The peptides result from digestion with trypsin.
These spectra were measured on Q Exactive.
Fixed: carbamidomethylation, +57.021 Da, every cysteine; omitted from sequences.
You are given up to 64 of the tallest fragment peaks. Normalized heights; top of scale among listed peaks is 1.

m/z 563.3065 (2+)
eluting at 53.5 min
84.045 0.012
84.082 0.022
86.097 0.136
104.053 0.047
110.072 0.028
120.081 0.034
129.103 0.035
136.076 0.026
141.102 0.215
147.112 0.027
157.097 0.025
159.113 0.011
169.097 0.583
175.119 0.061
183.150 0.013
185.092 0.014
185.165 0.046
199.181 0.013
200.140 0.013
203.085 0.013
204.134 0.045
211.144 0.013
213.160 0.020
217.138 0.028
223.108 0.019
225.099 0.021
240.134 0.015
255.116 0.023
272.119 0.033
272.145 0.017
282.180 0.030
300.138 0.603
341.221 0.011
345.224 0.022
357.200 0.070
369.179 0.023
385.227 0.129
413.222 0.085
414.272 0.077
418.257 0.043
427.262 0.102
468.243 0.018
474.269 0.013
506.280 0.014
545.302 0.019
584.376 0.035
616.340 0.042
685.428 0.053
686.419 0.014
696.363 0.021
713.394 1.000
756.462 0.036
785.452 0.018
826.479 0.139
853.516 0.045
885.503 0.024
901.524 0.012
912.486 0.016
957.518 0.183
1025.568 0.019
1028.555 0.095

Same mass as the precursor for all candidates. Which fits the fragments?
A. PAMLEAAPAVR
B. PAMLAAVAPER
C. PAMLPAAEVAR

C: PAMLPAAEVAR.

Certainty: 99%
Ions assigned:
- 175.119: y1
- 345.224: y3
- 474.269: y4
- 545.302: y5
- 616.340: y6
- 713.394: y7
- 357.200: y7++
- 826.479: y8
- 957.518: y9
- 1028.555: y10
- 169.097: b2
- 300.138: b3
- 413.222: b4
- 696.363: y7-NH3
- 141.102: a2
- 272.145: a3
- 385.227: a4
- 183.150: LP-CO internal
- 203.085: AM internal
- 211.144: LP internal
- 240.134: PAA internal
- 282.180: LPA internal
- 369.179: PAAE internal
- 468.243: PAAEV internal
- 84.045: imm(E-H2O)
- 86.097: imm(L/I)
- 104.053: imm(M)